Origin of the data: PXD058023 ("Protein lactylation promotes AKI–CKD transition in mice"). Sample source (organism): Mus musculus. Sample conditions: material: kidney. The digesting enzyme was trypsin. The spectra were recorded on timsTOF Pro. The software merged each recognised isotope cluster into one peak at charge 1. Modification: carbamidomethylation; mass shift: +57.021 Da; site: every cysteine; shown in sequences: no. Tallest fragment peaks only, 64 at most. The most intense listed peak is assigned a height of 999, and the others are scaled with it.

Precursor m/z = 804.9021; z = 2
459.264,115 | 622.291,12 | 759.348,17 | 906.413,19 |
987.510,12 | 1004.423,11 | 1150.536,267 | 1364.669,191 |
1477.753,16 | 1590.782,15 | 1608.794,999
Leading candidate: MIK(hib)PFFHSLCDK
Reliability: fairly high
Calculated mass: 1607.7840 Da; Error: +3.5 ppm; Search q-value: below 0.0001; Source protein: Thioredoxin (Txn, P10639); Species: Mus musculus; Neutral mass: 1607.790 Da; Order not shown by the fragments: P4-F5, S8-K12
Interpreted peaks: 622.291 [y5], 759.348 [y6], 906.413 [y7], 1150.536 [y9], 1364.669 [y10], 1477.753 [y11], 459.264 [b3], 987.510 [b7], 1608.794 [prec]